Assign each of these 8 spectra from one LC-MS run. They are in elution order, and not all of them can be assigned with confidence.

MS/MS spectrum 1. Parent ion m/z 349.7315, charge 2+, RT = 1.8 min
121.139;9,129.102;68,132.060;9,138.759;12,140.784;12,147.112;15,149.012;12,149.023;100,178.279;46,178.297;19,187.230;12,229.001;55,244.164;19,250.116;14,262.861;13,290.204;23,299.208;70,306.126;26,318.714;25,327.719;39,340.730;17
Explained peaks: y1 +K (147.112); y1-H2O (129.102); prec-H2O 2+ (340.730)
Candidate sequences:
#1 KVLGPGK	about even
Precursor neutral mass: 697.448 Da

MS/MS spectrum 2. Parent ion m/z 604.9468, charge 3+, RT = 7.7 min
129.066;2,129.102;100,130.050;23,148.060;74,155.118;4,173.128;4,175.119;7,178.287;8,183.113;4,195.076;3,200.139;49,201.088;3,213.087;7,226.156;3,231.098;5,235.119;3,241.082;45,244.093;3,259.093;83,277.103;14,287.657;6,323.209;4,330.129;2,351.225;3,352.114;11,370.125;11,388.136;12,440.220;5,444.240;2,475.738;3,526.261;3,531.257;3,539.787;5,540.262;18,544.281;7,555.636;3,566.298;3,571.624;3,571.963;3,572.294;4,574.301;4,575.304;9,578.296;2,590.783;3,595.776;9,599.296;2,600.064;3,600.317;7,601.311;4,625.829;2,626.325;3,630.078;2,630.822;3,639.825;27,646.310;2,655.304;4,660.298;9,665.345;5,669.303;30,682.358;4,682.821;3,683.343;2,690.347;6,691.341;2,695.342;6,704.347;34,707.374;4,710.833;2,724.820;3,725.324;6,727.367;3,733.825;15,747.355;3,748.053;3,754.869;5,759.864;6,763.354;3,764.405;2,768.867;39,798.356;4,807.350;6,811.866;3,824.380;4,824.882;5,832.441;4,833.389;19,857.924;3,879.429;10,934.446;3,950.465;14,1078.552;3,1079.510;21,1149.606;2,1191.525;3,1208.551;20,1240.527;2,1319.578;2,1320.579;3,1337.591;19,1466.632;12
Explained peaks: y1 +E (148.060); y2 +E (277.103); y15 2+ (807.350); b2 +AK (200.139); b11 2+ (539.787); b12 +A (1149.606); b12 2+ (575.304); b13 2+ +E (639.825); b14 2+ +E (704.347); b15 2+ +E (768.867); b16 2+ +E (833.389); y1-H2O (130.050); y2-H2O (259.093); y3-H2O (388.136); b2-NH3 (183.113); b12-H2O 2+ (566.298); b13-H2O 2+ (630.822); b14-H2O 2+ (695.342); b15-H2O 2+ (759.864); b16-H2O 2+ (824.380); b16-NH3 2+ (824.882); GA internal (129.066); AE internal (201.088); KP internal (226.156); AGD internal (244.093); KPP internal (323.209); AEE internal (330.129)
Candidate sequences:
#1 AKPPKQQGAGDAEEEEE	highly likely
Theoretical neutral mass: 1811.8174 Da
Matched intensity: 45%
Cleavages seen: 7 of 16
Precursor neutral mass: 1811.819 Da

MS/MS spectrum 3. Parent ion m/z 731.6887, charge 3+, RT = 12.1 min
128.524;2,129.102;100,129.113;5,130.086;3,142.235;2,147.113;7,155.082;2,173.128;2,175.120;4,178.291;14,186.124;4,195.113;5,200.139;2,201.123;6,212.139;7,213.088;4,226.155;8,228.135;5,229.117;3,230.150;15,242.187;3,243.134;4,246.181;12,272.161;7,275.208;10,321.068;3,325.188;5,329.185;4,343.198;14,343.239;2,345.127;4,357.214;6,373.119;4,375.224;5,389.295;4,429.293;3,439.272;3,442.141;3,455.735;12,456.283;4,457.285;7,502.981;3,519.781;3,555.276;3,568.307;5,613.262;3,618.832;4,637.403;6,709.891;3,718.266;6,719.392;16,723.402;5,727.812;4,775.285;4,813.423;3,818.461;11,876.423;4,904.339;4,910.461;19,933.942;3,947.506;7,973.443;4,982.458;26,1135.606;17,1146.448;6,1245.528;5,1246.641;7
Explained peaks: y1 +K (147.113); y2 +V (246.181); y3 +E (375.224); y7 (719.392); y8 +V (818.461); y9 +E (947.506); y12 +GEL (1246.641); y16 2+ (876.423); y17 2+ +D (933.942); y18 2+ +P (982.458); b2 +TK (230.150); y1-H2O (129.102); y1-NH3 (130.086); y3-H2O (357.214); y4-H2O (456.283); b2-H2O (212.139); PDC[+57.0215] internal (373.119); PDC[+57.0215]C[+57.0215]GK internal (718.266)
Candidate sequences:
#1 TKPDC[+57.0215]C[+57.0215]GKGELEVGSTVEVK	almost certain
Theoretical neutral mass: 2192.0453 Da
Matched intensity: 49%
Cleavages seen: 10 of 19
Precursor neutral mass: 2192.044 Da

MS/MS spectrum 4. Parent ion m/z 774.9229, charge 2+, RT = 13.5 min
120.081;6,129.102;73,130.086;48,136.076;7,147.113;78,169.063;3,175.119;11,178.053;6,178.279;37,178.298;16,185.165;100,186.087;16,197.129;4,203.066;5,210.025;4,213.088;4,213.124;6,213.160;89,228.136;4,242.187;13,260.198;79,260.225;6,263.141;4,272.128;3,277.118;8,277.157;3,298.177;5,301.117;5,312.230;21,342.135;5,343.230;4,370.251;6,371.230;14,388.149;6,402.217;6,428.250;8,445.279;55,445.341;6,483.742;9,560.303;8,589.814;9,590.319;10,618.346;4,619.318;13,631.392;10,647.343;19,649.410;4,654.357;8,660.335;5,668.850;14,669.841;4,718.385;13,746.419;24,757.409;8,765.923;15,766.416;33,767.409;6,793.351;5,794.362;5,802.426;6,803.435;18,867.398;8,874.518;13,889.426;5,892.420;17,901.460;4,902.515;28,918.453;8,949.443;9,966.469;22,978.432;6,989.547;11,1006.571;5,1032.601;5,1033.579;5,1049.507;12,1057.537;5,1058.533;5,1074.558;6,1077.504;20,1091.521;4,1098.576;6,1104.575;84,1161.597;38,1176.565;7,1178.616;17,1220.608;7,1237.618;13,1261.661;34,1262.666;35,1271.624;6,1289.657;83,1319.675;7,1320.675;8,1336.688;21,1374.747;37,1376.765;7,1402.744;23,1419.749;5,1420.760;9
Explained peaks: y1 +K (147.113); y2 +L (260.198); y4 +GQ (445.279); y5 +D (560.303); y6 +S (647.343); y9 +DGV (918.453); y10 +R (1074.558); y11 +Y (1237.618); y11 2+ (619.318); y12 +V (1336.688); y12 2+ (668.850); y13 2+ +V (718.385); b2 +IV (213.160); b3 +V (312.230); b5 +YR (631.392); b6 +D (746.419); b7 +G (803.435); b8 +V (902.515); b9 +S (989.547); b10 +D (1104.575); b11 +G (1161.597); b12 +Q (1289.657); b13 +L (1402.744); y1-H2O (129.102); y1-NH3 (130.086); y2-H2O (242.187); y3-NH3 (371.230); y4-NH3 (428.250); y10-NH3 (1057.537); y11-NH3 (1220.608); y12-NH3 (1319.675); y12-NH3 2+ (660.335); b12-H2O (1271.624); a2 (185.165); a8 (874.518); a12 (1261.661); a13 (1374.747); prec-H2O 2+ (765.923); prec-NH3 2+ (766.416); GQ internal (186.087); SD internal (203.066); VY internal (263.141); DGQ internal (301.117); SDGQ internal (388.149); immonium Y (136.076); y10-NH3 M+1 (1058.533); a12 M+1 (1262.666); y12-NH3 M+1 (1320.675)
Candidate sequences:
#1 IVVYRDGVSDGQLK	almost certain
Theoretical neutral mass: 1547.8308 Da
Matched intensity: 76%
Cleavages seen: 13 of 13
Precursor neutral mass: 1547.831 Da

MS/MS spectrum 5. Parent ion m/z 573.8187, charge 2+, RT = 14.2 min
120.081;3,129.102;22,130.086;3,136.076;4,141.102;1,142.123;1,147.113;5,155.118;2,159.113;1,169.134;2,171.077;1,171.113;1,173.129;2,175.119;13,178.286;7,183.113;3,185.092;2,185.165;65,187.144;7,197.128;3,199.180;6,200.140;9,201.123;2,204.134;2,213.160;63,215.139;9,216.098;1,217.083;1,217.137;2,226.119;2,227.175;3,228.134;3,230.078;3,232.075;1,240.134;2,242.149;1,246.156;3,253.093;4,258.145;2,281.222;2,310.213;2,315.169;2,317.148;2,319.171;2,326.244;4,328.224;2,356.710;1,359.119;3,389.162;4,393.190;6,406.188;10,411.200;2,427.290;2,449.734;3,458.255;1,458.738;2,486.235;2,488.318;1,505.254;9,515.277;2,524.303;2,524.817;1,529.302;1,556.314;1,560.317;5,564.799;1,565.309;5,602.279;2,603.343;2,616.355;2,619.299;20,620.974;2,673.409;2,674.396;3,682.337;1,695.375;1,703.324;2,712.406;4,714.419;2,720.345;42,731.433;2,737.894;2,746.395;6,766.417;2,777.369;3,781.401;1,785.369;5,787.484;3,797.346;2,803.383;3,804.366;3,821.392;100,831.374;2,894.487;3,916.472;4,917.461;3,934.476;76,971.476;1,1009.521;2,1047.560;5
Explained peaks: y1 +R (175.119); y2 +A (246.156); y3 +C[+57.0215] (406.188); y4 +V (505.254); y5 +N (619.299); y6 +T (720.345); y7 +T (821.392); y7 2+ (411.200); y8 +I (934.476); y9 +L (1047.560); b2 +VL (213.160); b3 +I (326.244); b4 +T (427.290); y3-NH3 (389.162); y6-NH3 (703.324); y7-H2O (803.383); y7-NH3 (804.366); y8-H2O (916.472); y8-H2O 2+ (458.738); y9-H2O 2+ (515.277); a2 (185.165); prec-NH3 2+ (565.309); IT-CO internal (187.144); IT-H2O internal (197.128); LI-CO internal (199.180); IT internal (215.139); TN internal (216.098); LI internal (227.175); C[+57.0215]A internal (232.075); LIT-H2O internal (310.213); TNV internal (315.169); TTN internal (317.148); LIT internal (328.224)
Candidate sequences:
#1 VLITTNVC[+57.0215]AR	almost certain
Theoretical neutral mass: 1145.6227 Da
Matched intensity: 72%
Cleavages seen: 9 of 9
Precursor neutral mass: 1145.623 Da

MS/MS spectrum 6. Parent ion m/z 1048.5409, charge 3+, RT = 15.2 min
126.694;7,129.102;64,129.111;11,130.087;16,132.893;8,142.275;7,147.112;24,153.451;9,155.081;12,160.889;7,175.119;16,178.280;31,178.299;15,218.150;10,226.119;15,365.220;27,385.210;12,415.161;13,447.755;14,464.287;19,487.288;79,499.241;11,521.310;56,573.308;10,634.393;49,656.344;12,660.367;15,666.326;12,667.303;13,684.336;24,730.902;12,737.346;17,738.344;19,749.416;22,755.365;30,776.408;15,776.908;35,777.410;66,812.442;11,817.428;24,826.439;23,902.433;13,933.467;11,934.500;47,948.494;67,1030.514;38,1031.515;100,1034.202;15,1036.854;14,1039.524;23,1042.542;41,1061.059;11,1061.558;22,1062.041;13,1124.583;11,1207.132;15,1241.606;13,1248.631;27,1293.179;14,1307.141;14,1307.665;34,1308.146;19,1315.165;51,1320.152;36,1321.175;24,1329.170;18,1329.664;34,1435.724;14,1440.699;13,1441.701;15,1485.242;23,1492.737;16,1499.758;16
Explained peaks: y1 +K (147.112); y5 (487.288); y13 (1248.631); y15 +PF (1492.737); b9 2+ (447.755); b14 2+ (660.367); b18 2+ (826.439); b20 2+ +PF (948.494); b22 2+ +PQ (1061.059); b28 2+ (1329.170); y1-H2O (129.102); y1-NH3 (130.087); y22-H2O 2+ (1039.524); b16-NH3 2+ (730.902); b18-H2O 2+ (817.428); b24-NH3 2+ (1124.583); b26-NH3 2+ (1241.606); b28-H2O 2+ (1320.152); b31-H2O 2+ (1440.699); prec-H2O 3+ (1042.542); PGA internal (226.119); b22 2+ M+1 (1061.558); b28 2+ M+1 (1329.664)
Candidate sequences:
#1 GRKPGAGRNPGTAVSASSPFPQGSFSGTPGSVK	about even
Precursor neutral mass: 3142.601 Da

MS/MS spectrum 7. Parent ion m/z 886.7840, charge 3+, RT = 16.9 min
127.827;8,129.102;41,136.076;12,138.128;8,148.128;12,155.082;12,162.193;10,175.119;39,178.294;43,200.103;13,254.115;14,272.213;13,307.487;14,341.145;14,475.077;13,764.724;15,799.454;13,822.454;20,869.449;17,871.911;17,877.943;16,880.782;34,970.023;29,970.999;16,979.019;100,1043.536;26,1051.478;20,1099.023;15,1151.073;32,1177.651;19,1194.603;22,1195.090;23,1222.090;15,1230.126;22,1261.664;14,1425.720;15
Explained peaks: y1 +R (175.119); y14 2+ (822.454); y17 2+ +PSE (979.019); y18 2+ +E (1043.536); y20 2+ +SQ (1151.073); y21 2+ +S (1194.603); y22 2+ +A (1230.126); b2 +QA (200.103); y17-H2O 2+ (970.023); b3-NH3 (254.115); b4-NH3 (341.145); prec-H2O 3+ (880.782)
Candidate sequences:
#1 QAASSQEPSELEELRGKNESLTVR	highly likely
Theoretical neutral mass: 2657.3257 Da
Matched intensity: 48%
Cleavages seen: 7 of 23
Precursor neutral mass: 2657.330 Da

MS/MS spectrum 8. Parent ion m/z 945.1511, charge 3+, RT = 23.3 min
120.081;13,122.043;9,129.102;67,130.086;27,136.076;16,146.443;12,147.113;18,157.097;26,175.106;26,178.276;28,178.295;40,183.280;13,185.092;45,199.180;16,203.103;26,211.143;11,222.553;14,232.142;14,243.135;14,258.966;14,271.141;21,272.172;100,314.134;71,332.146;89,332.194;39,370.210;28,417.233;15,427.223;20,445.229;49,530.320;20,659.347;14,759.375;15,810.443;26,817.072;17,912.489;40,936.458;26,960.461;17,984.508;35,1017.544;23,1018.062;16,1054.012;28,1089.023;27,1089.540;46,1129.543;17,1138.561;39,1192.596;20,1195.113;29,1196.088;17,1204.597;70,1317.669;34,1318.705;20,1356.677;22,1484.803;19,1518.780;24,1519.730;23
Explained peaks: y1 +K (147.113); y3 +GQ (332.194); y7 (810.443); y9 +SS (984.508); y11 +GY (1204.597); y12 +L (1317.669); y12 2+ (659.347); y20 2+ (1089.023); y22 2+ +LV (1195.113); b2 +TT (203.103); b3 +E (332.146); b4 +I (445.229); b21 2+ (1138.561); y1-H2O (129.102); y1-NH3 (130.086); y10-H2O (1129.543); b2-H2O (185.092); b3-H2O (314.134); b4-H2O (427.223); b18-NH3 2+ (960.461); a2 (175.106); a4 (417.233); EI internal (243.135); immonium Y (136.076)
Candidate sequences:
#1 TTEILVANDKAC[+57.0215]SLLGYSSHDLIGQK	highly likely
Theoretical neutral mass: 2832.4328 Da
Matched intensity: 53%
Cleavages seen: 11 of 25
Precursor neutral mass: 2832.431 Da

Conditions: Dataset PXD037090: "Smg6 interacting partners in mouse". Sample: Mus musculus. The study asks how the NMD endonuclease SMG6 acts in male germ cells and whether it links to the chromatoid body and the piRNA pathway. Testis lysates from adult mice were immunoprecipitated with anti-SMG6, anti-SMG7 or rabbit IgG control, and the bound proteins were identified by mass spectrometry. Sample conditions: material: chromatoid body from testis; genotype: control (Smg6 floxed, Ngn3-Cre negative); extract: DDX4 immunoprecipitation (chromatoid body isolation). Protease for the digest: trypsin. Fragmentation by HCD; spectra measured on LTQ Orbitrap Elite.